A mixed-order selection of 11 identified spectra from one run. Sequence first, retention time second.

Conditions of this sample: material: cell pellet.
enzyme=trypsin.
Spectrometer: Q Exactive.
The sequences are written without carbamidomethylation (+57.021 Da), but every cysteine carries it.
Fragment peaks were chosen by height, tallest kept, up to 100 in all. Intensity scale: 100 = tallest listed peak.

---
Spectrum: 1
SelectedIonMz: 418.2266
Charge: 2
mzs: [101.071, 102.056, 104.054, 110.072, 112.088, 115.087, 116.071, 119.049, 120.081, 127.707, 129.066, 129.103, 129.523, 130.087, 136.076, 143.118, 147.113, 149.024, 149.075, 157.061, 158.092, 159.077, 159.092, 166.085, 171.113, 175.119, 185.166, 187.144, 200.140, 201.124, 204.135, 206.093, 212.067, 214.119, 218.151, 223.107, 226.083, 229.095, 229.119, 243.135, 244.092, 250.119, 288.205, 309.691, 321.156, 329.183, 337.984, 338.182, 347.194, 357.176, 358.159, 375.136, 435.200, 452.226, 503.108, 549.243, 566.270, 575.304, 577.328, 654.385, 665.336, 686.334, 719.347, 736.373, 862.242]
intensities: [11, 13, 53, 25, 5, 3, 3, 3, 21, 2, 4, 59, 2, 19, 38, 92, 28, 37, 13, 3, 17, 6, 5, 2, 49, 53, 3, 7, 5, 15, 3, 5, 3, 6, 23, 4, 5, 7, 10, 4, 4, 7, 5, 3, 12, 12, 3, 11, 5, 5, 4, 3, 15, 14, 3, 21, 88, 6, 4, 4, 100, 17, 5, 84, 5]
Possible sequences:
1) VAVNNYR, 0.99
Peak labels: 112.088: R-17 immonium | 136.076: Y immonium | 143.118: a2 | 158.092: y1-17 | 171.113: b2 | 175.119: y1 | 214.119: internal VN | 229.095: internal NN | 321.156: y2-17 | 338.182: y2 | 435.200: y3-17 | 452.226: y3 | 549.243: y4-17 | 566.270: y4 | 665.336: y5 | 719.347: y6-17 | 736.373: y6
tR = 21.0 min

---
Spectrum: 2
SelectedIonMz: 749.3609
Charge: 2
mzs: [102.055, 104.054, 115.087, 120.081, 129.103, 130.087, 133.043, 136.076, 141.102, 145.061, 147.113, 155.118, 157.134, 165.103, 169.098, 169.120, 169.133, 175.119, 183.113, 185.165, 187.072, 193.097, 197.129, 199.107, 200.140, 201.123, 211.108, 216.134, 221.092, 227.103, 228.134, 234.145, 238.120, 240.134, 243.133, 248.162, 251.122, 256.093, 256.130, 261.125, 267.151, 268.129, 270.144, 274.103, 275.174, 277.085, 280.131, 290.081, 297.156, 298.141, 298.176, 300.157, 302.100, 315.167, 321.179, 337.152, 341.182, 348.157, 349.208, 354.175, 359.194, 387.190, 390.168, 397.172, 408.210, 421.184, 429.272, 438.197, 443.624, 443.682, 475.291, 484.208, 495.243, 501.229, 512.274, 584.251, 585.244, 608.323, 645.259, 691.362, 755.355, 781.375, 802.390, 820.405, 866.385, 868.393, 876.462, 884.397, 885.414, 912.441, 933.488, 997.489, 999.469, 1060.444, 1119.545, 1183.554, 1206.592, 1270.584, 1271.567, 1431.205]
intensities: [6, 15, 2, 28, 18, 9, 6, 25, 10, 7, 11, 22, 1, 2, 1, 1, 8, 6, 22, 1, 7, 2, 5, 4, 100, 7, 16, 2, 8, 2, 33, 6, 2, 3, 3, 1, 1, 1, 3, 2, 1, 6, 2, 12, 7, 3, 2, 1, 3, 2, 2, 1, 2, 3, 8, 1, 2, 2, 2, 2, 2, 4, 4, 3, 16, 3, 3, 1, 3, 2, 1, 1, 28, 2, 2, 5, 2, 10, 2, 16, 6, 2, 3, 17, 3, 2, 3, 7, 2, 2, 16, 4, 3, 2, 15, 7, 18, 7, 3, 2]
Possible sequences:
1) NLSGEIEM(+15.99)LSSSSK, 0.99
Peak labels: 102.055: E immonium | 104.054: M immonium | 129.103: y1-18 | 130.087: y1-17 | 145.061: internal SG | 147.113: y1 | 183.113: internal LS-18 | 187.072: internal GE | 200.140: a2 | 201.123: internal LS | 211.108: b2-17 | 216.134: y2-18 | 228.134: b2 | 234.145: y2 | 243.133: internal EI | 256.093: internal SGE-18 | 261.125: internal M(+15.99)L | 274.103: internal SGE | 277.085: internal EM(+15.99) | 297.156: b3-18 | 298.141: b3-17 | 300.157: internal GEI | 315.167: b3 | 321.179: y3 | 348.157: internal M(+15.99)LS | 354.175: b4-18 | 387.190: internal LSGE | 390.168: internal IEM(+15.99) | 408.210: y4 | 484.208: b5-17 | 495.243: y5 | 501.229: b5 | 608.323: y6 | 691.362: y7-64 | 755.355: y7 | 820.405: y8-64 | 866.385: y8-18 | 884.397: y8 | 933.488: y9-64 | 997.489: y9 | 1183.554: y11 | 1206.592: y12-64 | 1270.584: y12
tR = 49.3 min

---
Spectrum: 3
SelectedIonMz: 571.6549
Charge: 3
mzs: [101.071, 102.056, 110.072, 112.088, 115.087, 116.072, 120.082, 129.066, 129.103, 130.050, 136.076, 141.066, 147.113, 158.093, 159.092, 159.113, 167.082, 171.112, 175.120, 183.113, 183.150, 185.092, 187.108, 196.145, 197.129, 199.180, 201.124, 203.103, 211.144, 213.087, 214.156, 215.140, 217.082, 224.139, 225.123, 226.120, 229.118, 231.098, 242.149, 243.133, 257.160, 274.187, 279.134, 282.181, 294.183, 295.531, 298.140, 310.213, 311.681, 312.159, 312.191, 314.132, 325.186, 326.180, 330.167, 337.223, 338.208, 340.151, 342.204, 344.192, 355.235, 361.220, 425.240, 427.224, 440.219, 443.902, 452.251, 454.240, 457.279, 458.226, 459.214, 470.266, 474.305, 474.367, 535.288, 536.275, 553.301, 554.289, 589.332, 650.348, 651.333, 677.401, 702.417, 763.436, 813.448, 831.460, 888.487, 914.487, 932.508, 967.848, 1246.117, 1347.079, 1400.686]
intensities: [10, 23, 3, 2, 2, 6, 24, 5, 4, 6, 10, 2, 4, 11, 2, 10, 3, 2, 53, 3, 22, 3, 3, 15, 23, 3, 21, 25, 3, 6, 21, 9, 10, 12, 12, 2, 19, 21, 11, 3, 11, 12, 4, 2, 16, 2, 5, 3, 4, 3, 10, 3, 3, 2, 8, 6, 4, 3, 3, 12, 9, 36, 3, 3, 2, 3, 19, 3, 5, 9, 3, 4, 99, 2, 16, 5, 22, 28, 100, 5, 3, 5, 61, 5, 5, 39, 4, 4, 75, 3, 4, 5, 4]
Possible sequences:
1) QLLDTPITELDLSVR, 0.99
Peak labels: 101.071: a1 | 102.056: E immonium | 112.088: R-17 immonium | 158.093: y1-17 | 159.113: internal SV-28 | 175.120: y1 | 183.113: internal LS-18 | 183.150: internal PI-28 | 187.108: internal SV | 197.129: internal IT-18 | 201.124: internal LS | 203.103: internal TE-28 | 211.144: internal PI | 213.087: internal TE-18 | 214.156: a2 | 215.140: internal IT | 217.082: internal DT | 224.139: b2-18 | 225.123: b2-17 | 229.118: internal LD | 231.098: internal TE | 242.149: b2 | 243.133: internal EL | 257.160: y2-17 | 274.187: y2 | 294.183: internal TPI-18 | 312.159: internal LDT-18 | 312.191: internal TPI | 330.167: internal LDT | 337.223: b3-18 | 338.208: b3-17 | 342.204: internal LLD | 344.192: y3-17 | 355.235: b3 | 361.220: y3 | 427.224: internal LDTP | 452.251: b4-18 | 457.279: y4-17 | 470.266: b4 | 474.305: y4 | 553.301: b5-18 | 554.289: b5-17 | 589.332: y5 | 650.348: b6-18 | 651.333: b6-17 | 702.417: y6 | 763.436: b7-18 | 813.448: y7-18 | 831.460: y7 | 932.508: y8
tR = 69.1 min

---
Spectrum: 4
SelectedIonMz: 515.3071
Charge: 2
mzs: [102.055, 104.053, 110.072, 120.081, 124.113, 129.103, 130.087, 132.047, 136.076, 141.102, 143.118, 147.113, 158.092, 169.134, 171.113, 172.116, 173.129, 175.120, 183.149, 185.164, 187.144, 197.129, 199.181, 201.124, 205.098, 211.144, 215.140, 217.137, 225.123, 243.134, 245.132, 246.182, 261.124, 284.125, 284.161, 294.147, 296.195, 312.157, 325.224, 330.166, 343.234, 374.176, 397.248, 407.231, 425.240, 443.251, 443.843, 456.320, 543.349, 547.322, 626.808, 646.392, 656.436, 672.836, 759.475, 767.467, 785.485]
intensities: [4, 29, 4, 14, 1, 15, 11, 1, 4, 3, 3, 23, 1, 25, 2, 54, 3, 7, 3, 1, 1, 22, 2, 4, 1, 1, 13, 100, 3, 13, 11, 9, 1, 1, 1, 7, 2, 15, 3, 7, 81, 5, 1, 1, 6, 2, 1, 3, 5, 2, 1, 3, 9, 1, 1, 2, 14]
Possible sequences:
1) MIEISIPVK, 0.99
Peak labels: 102.055: E immonium | 104.053: M immonium | 129.103: y1-18 | 130.087: y1-17 | 147.113: y1 | 169.134: internal PV-28 | 173.129: internal IS-28 | 183.149: internal IP-28 | 197.129: internal PV | 201.124: internal IS | 211.144: internal IP | 215.140: internal IE-28 | 217.137: a2 | 225.123: internal IE-18 | 243.134: internal IE | 245.132: b2 | 246.182: y2 | 312.157: internal EIS-18 | 325.224: y3-18 | 330.166: internal EIS | 343.234: y3 | 374.176: b3 | 397.248: internal SIPV | 443.251: internal IEIS | 456.320: y4 | 543.349: y5 | 656.436: y6 | 767.467: y7-18 | 785.485: y7
tR = 53.5 min

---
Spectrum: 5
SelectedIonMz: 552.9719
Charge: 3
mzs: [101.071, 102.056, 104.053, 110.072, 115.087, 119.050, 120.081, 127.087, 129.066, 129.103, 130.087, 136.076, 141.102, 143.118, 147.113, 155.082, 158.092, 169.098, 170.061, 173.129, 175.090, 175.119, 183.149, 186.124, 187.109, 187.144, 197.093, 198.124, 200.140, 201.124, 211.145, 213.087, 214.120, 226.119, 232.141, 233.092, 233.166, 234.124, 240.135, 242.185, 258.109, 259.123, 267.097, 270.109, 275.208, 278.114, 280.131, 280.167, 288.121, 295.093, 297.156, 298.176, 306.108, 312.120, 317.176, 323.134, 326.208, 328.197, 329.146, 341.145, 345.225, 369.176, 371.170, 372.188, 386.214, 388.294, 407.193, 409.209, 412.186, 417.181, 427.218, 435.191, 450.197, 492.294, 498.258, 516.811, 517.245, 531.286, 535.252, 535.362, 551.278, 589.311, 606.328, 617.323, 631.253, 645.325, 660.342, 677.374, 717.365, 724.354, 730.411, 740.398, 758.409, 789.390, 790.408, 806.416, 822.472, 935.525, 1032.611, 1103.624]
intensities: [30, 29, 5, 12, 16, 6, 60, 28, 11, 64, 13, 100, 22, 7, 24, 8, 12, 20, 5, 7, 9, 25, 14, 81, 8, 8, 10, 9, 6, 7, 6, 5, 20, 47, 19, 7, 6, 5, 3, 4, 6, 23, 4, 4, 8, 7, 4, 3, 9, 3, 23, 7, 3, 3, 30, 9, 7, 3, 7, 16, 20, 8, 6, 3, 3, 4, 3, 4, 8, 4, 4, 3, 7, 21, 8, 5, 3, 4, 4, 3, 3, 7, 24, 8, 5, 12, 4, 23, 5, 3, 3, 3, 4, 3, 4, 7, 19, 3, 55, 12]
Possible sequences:
1) NVDPQAPLSEAFLKK, 0.99
Peak labels: 101.071: Q immonium | 102.056: E immonium | 120.081: F immonium | 129.103: y1-18 | 130.087: y1-17 | 147.113: y1 | 186.124: a2 | 197.093: b2-17 | 214.120: b2 | 270.109: internal SEA-18 | 275.208: y2 | 280.167: internal PLS-18 | 288.121: internal SEA | 297.156: internal PQA | 298.176: internal PLS | 312.120: b3-17 | 329.146: b3 | 341.145: internal DPQ | 388.294: y3 | 412.186: internal DPQA | 427.218: internal PLSE | 435.191: internal SEAF | 498.258: internal PLSEA | 516.811: y9^2 | 535.362: y4 | 645.325: internal PLSEAF | 822.472: y7 | 1032.611: y9
Probably co-isolated: YNKEWEEANFLGR [z=3] - 175.119: y1 | 232.141: y2 | 278.114: b2 | 345.225: y3 | 492.294: y4 | 535.252: b4 | 677.374: y6 | 806.416: y7
tR = 47.0 min

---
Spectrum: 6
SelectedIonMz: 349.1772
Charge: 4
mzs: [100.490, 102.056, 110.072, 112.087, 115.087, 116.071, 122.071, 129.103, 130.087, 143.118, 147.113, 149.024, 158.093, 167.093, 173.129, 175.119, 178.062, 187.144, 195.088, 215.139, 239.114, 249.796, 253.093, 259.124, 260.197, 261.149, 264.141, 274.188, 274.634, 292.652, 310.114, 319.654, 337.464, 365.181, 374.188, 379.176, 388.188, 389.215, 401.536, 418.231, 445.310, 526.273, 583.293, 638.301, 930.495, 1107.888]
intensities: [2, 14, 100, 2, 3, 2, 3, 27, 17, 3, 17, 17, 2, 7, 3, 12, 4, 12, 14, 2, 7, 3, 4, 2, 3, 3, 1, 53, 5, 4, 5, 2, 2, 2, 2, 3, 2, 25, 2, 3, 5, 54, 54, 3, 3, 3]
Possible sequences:
1) HTENRHETELK, 0.99
Peak labels: 102.056: E immonium | 110.072: H immonium | 112.087: R-17 immonium | 129.103: y1-18 | 130.087: y1-17 | 147.113: y1 | 239.114: b2 | 259.124: b6^3 | 260.197: y2 | 319.654: b5^2 | 379.176: b6-18^2 | 388.188: b6^2 | 638.301: b5
tR = 13.3 min

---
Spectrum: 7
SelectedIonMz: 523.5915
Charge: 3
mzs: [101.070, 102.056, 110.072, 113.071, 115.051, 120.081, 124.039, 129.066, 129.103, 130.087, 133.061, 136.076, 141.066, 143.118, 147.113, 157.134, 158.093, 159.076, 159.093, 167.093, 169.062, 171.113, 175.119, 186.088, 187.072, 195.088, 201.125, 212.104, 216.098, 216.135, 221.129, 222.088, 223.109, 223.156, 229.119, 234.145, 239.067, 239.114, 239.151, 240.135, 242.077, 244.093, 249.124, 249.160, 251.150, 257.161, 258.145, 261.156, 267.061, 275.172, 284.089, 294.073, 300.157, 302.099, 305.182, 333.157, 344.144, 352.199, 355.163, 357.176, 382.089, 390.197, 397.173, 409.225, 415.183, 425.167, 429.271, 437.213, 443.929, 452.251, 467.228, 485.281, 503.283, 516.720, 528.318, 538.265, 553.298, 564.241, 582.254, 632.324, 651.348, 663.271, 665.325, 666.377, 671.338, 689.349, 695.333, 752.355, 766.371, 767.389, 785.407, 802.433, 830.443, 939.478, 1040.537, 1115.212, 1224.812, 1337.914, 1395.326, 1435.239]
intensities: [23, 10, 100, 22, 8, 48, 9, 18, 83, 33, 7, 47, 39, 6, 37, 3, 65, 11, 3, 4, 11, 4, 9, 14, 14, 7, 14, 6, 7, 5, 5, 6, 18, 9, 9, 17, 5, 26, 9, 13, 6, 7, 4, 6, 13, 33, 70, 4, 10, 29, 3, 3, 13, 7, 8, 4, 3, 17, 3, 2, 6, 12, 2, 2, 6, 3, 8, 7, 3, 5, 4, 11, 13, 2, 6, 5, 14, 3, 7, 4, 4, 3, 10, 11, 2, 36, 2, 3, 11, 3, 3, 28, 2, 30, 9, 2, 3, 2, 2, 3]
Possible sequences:
1) NADDITHLGELDQK, 0.99
Peak labels: 101.070: Q immonium | 102.056: E immonium | 110.072: H immonium | 129.103: y1-18 | 130.087: y1-17 | 147.113: y1 | 158.093: a2 | 169.062: b2-17 | 186.088: b2 | 257.161: y2-18 | 258.145: y2-17 | 275.172: y2 | 284.089: b3-17 | 300.157: internal LGE | 302.099: internal ADD | 344.144: internal DDI | 352.199: internal ITH | 357.176: internal LDQ | 390.197: y3 | 415.183: internal ADDI | 437.213: internal HLGE | 467.228: internal DITH | 503.283: y4 | 632.324: y5 | 671.338: y6-18 | 689.349: y6 | 785.407: y7-17 | 802.433: y7 | 1040.537: y9
Probably co-isolated: AGSYLTFASK [z=2] - 129.066: b2 | 216.098: b3 | 234.145: y2 | 305.182: y3 | 452.251: y4 | 553.298: y5
tR = 41.5 min

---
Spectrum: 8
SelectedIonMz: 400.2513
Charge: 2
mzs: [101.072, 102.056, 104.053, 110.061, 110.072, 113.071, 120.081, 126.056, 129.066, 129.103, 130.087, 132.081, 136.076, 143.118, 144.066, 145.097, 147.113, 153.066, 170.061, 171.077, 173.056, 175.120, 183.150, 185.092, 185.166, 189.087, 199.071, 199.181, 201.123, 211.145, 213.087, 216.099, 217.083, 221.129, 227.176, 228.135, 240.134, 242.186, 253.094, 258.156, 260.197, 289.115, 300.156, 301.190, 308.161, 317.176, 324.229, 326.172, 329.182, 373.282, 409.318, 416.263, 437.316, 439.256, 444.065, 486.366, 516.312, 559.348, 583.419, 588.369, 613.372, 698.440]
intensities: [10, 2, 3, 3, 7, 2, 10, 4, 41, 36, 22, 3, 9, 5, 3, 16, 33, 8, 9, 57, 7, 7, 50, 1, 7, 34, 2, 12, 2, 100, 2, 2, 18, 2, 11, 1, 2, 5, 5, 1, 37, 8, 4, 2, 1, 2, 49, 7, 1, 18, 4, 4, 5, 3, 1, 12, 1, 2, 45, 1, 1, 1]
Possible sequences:
1) TDPLILK, 0.99
Peak labels: 129.103: y1-18 | 130.087: y1-17 | 147.113: y1 | 189.087: a2 | 199.071: b2-18 | 217.083: b2 | 242.186: y2-18 | 260.197: y2 | 324.229: internal PLI | 326.172: internal DPL | 373.282: y3 | 437.316: internal PLIL | 439.256: internal DPLI | 486.366: y4 | 583.419: y5 | 698.440: y6
tR = 38.3 min

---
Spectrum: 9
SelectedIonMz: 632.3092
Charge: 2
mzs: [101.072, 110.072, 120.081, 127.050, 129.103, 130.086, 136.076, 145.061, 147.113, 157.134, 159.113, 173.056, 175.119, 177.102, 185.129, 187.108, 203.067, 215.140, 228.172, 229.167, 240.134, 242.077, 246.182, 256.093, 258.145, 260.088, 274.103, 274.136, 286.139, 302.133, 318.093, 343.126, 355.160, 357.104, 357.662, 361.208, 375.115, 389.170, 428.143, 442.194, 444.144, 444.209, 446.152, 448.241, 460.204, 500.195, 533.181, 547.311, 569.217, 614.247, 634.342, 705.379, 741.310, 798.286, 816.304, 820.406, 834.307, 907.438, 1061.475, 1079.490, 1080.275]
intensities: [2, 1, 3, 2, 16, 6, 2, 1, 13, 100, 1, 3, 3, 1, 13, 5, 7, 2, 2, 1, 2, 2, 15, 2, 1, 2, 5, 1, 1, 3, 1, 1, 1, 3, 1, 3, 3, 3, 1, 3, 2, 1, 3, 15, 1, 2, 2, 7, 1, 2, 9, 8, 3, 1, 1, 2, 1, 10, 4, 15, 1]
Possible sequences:
1) AIGDSDASVSDVK, 0.99
Peak labels: 129.103: y1-18 | 130.086: y1-17 | 145.061: internal GD-28 | 147.113: y1 | 157.134: a2 | 159.113: internal SV-28 | 173.056: internal GD | 185.129: b2 | 187.108: internal SV | 203.067: internal DS | 228.172: y2-18 | 240.134: internal ASV-18 | 242.077: internal GDS-18 | 246.182: y2 | 256.093: internal SDA-18 | 258.145: internal ASV | 260.088: internal GDS | 274.103: internal SDA | 286.139: internal IGD | 302.133: internal VSD | 318.093: internal DSD | 361.208: y3 | 375.115: internal GDSD | 389.170: internal SVSD | 444.209: b5 | 448.241: y4 | 547.311: y5 | 634.342: y6 | 705.379: y7 | 820.406: y8 | 907.438: y9 | 1061.475: y11-18 | 1079.490: y11
tR = 29.4 min

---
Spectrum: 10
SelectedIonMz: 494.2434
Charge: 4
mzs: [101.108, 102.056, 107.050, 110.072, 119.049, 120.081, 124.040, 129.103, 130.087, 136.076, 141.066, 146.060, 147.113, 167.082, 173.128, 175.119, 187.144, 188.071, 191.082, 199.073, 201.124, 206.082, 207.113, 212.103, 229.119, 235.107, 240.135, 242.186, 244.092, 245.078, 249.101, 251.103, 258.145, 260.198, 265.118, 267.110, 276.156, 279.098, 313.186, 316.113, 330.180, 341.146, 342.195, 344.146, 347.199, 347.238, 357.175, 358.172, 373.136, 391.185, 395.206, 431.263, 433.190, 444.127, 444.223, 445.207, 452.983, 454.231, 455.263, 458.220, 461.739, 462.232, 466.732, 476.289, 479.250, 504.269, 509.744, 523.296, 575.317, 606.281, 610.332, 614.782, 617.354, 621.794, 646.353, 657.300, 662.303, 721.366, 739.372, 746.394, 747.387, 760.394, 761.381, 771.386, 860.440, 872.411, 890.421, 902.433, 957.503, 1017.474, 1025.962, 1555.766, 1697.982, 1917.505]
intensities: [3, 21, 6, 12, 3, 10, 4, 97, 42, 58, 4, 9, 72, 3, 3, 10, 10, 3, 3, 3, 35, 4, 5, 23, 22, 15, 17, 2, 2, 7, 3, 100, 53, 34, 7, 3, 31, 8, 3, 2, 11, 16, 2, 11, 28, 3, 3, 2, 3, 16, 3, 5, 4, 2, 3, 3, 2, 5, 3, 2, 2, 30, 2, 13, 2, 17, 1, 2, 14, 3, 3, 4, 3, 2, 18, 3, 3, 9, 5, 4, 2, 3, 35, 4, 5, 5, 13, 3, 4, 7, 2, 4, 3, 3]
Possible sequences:
1) DYESKKEHPNELLDEK, 0.99
Peak labels: 101.108: K immonium | 102.056: E immonium | 110.072: H immonium | 129.103: y1-18 | 130.087: y1-17 | 136.076: Y immonium | 147.113: y1 | 251.103: a2 | 258.145: y2-18 | 276.156: y2 | 279.098: b2 | 341.146: internal PNE | 391.185: y3 | 395.206: internal KEH | 454.231: internal PNEL | 479.250: y8^2 | 504.269: y4 | 606.281: b10-17^2 | 614.782: b10^2 | 617.354: y5 | 746.394: y6 | 860.440: y7 | 957.503: y8 | 1017.474: b8
tR = 26.2 min

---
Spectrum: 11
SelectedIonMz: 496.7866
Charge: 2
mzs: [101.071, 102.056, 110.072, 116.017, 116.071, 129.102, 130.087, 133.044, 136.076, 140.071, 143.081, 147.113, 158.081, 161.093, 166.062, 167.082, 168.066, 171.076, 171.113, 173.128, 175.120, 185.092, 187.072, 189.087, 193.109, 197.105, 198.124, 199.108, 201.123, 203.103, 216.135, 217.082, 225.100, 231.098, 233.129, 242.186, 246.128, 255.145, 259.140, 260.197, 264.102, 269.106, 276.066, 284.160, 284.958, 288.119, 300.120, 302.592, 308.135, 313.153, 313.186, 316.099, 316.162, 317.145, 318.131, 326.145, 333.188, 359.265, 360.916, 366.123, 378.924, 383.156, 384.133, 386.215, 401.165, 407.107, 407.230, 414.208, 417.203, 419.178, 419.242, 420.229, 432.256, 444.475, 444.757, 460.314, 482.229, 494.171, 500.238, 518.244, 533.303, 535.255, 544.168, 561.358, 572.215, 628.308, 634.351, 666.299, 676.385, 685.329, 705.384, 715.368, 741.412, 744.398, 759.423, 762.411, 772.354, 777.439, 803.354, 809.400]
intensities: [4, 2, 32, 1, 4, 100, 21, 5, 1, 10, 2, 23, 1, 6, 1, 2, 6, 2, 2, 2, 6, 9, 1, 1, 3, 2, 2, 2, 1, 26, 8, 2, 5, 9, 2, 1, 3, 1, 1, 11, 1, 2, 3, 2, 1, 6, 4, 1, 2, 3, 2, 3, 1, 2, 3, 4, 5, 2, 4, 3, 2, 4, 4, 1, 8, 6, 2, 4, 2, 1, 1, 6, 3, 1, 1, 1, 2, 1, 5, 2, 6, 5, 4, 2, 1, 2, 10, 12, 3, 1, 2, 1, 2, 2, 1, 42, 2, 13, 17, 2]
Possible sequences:
1) SKTDTTVLK, 0.99
Peak labels: 129.102: y1-18 | 130.087: y1-17 | 147.113: y1 | 198.124: b2-18 | 199.108: b2-17 | 216.135: b2 | 242.186: y2-18 | 260.197: y2 | 359.265: y3 | 444.757: y8-17^2 | 460.314: y4 | 561.358: y5 | 676.385: y6 | 715.368: b7-18 | 759.423: y7-18 | 777.439: y7
Probably co-isolated: TEGATTVGTR [z=2] - 175.120: y1 | 231.098: b2 | 288.119: b3 | 333.188: y3 | 432.256: y4 | 533.303: y5 | 634.351: y6 | 762.411: y8
tR = 16.7 min